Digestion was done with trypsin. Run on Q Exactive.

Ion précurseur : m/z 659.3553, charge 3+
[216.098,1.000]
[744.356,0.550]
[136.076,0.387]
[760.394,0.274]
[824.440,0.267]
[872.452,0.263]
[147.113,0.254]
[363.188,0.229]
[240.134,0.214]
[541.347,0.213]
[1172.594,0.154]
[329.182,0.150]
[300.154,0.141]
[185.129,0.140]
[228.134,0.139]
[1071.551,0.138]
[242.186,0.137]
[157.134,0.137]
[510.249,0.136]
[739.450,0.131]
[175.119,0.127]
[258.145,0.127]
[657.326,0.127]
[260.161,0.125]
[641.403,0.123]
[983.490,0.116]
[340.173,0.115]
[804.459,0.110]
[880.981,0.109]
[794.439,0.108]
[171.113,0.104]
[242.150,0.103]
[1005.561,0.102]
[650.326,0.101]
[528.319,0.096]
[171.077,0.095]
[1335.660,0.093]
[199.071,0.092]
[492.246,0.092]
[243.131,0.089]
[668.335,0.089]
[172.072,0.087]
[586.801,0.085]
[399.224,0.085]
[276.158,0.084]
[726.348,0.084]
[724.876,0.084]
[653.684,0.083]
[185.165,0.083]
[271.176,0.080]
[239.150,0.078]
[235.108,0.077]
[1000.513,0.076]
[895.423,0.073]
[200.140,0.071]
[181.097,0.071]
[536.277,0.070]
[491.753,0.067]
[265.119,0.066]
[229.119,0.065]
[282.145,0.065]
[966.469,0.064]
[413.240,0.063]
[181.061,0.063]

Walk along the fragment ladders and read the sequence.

Converting the precursor at m/z 659.3553 (3+) to neutral mass gives 1975.044 Da.

y fragments, read from the C-terminus, starting with one water and one proton (19.018):
y1 147.113: +128.095 = K
y2 276.158: +129.045 = E
y3 363.188: +87.030 = S
y5 657.326: +294.138 = a mass that would fit F + F
y6 744.356: +87.030 = S
y7 872.452: +128.096 = K
y8 1000.513: +128.061 = Q
y9 1071.551: +71.038 = A
y10 1172.594: +101.043 = T
y11 1335.660: +163.066 = Y
From the last y ion to the whole peptide (MH+): 640.39 = a gap, left open

Here is the b series, read from the N-terminus and starting from a proton (1.007):
b2 216.098: +215.091 = a gap that fits N + T, or Q + S (order open)
b3 329.182: +113.084 = L/I
b5 528.319: +199.137 = a gap that fits A + K (order open)
b6 641.403: +113.084 = L/I
b7 804.459: +163.056 = Y

The steps fix [215.091 Da]L[199.137 Da]LYTAQKS[294.138 Da]SEK, where a mass stands for residues that they leave open. Mass does not tell L from I, so L stands for either.

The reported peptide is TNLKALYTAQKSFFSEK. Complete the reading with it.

- TN: calculated 215.091, observed 215.091
- KA: calculated 199.132, observed 199.137
- FF: calculated 294.137, observed 294.138
The whole peptide comes to 1975.041 Da, against 1975.044 measured.

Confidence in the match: confident
Peak annotations: [(136.076, "imm Y"), (147.113, "y1+"), (157.134, "int(AL-CO)"), (185.129, "int(AL)"), (199.071, "b2-NH3+"), (200.140, "int(KA)"), (216.098, "b2+"), (228.134, "int(NL)"), (235.108, "int(SF)"), (242.186, "int(LK)"), (258.145, "y2-H2O+"), (265.119, "int(YT)"), (276.158, "y2+"), (329.182, "b3+"), (363.188, "y3+"), (491.753, "y8-H2O++"), (492.246, "y4-H2O+"), (528.319, "b5+"), (536.277, "y9++"), (586.801, "y10++"), (641.403, "b6+"), (653.684, "precursor-NH3+++"), (657.326, "y5+"), (668.335, "y11++"), (724.876, "y12++"), (726.348, "y6-H2O+"), (744.356, "y6+"), (760.394, "y13++"), (804.459, "b7+"), (824.440, "y14++"), (872.452, "y7+"), (880.981, "y15++"), (983.490, "y8-NH3+"), (1000.513, "y8+"), (1071.551, "y9+"), (1172.594, "y10+"), (1335.660, "y11+")]